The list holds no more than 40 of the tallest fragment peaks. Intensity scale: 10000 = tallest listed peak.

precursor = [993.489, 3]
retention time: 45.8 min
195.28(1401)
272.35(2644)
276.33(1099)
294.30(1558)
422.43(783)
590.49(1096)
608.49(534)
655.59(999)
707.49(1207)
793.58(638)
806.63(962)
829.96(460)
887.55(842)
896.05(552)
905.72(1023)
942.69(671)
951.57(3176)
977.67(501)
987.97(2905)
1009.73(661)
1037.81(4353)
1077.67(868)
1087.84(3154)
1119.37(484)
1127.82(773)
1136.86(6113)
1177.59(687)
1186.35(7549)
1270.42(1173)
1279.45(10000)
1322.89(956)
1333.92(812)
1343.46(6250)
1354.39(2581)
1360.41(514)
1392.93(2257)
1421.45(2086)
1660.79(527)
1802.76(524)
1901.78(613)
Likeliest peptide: HGVKWVVVGDENYGEGSSREHAALEPR
Match confidence: 0.99
Lower-ranked matches: none close
Modifications: none
Share of listed intensity explained: 81%
Backbone bonds with an ion: 13 of 26
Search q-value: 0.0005
Source protein: Aconitate hydratase, mitochondrial (ACO2, A0A6J0T4R1)
Position in protein: 655-681
Order not shown by the fragments: G9-D10, E11-N12, Y13-E15, G16-E20, H21-E25, P26-R27
Fragment ions: b(2)+ 195.28 | y(2)+ 272.35 | b(3)-H2O+ 276.33 | b(3)+ 294.30 | b(4)+ 422.43 | b(5)-H2O+ 590.49 | b(5)+ 608.49 | y(12)++ 655.59 | b(6)+ 707.49 | y(7)+ 793.58 | b(7)+ 806.63 | y(15)++ 829.96 | y(24)+++ 896.05 | b(8)+ 905.72 | precursor-H2O+++ 987.97 | y(19)++ 1037.81 | b(10)+ 1077.67 | y(21)-H2O++ 1127.82 | y(21)++ 1136.86 | y(22)++ 1186.35 | y(23)-H2O++ 1270.42 | y(23)++ 1279.45 | y(24)++ 1343.46 | b(25)++ 1354.39 | y(25)++ 1392.93 | y(26)++ 1421.45

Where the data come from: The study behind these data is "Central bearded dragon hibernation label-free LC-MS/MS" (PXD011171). The sample derives from Pogona vitticeps. Proteins were cut into peptides with trypsin. Instrument used: Orbitrap Fusion Lumos. Fragment masses are of low resolution, good to about 0.5 m/z.